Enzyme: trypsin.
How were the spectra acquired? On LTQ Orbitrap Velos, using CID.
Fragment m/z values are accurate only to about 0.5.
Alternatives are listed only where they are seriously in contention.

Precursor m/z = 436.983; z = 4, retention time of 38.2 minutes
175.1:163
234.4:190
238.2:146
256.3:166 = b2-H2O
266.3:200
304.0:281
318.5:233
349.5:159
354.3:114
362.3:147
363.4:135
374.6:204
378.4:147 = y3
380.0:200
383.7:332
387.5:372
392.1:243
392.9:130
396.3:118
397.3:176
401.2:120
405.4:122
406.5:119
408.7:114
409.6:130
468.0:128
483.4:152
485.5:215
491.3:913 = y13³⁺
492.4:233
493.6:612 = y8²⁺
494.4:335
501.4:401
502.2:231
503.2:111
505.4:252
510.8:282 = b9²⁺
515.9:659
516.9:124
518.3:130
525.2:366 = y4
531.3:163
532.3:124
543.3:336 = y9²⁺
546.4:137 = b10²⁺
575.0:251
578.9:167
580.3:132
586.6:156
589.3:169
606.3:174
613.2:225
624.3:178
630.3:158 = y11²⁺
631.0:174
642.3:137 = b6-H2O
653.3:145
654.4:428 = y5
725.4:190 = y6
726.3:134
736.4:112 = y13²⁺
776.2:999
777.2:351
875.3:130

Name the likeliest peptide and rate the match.
K[Label:13C(6)15N(2)]HPDSSVNFAEFSK[Label:13C(6)15N(2)]K[Label:13C(6)15N(2)] [99%]